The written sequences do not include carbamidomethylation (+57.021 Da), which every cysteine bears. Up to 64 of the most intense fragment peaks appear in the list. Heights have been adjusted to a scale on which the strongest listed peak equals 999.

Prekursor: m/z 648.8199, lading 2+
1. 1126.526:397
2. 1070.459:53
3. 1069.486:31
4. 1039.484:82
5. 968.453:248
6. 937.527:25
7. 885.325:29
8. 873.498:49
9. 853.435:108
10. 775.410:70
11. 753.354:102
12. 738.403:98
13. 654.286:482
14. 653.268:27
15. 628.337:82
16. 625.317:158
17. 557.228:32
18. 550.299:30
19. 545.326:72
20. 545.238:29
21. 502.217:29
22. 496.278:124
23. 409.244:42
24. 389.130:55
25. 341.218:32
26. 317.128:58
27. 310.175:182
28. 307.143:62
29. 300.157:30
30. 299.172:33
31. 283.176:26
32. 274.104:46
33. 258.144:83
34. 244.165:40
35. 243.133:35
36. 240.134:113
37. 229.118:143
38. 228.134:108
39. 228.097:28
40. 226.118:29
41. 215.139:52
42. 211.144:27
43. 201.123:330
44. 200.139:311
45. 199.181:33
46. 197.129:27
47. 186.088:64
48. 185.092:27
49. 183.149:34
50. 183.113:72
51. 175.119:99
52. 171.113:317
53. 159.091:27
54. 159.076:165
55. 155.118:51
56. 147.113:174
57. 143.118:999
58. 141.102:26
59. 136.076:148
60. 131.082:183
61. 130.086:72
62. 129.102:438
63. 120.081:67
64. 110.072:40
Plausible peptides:
1) GISADDIESVYK (prob. 99%)
Chemical formula: C56H89N13O22
Error: +0.6 ppm
Backbone bonds with an ion: 10 of 11
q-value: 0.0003
Source protein: Large ribosomal subunit protein uL18 C-terminal eukaryotes domain-containing protein (BRADI_1g13630v3, A0A0Q3GUH4)
Protein positions: 275-286
Neutral mass: 1295.625 Da
Fragment ions: 147.113 y(1), 310.175 y(2), 409.244 y(3), 496.278 y(4), 625.317 y(5), 738.403 y(6), 853.435 y(7), 968.453 y(8), 1039.484 y(9), 1126.526 y(10), 171.113 b(2), 258.144 b(3), 129.102 y(1)-H2O, 130.086 y(1)-NH3, 240.134 b(3)-H2O, 143.118 a(2), 131.082 int(SA-CO), 159.076 int(SA), 183.113 int(IS-H2O), 201.123 int(IS), 215.139 int(IE-CO), 229.118 int(DI), 243.133 int(IE), 274.104 int(SAD), 389.130 int(SADD), 136.076 imm Y

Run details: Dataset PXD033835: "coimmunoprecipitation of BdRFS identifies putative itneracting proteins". The analysed material came from Brachypodium distachyon. Experimental condition: material: leaf; health: healthy; extract: co-immunoprecipitation eluate, in-gel trypsin digest. The peptides come from proteins digested with trypsin. Data were collected on Q Exactive HF. These are deconvoluted peaks, so an ion of higher charge, the precursor included, can appear at its 1+ m/z.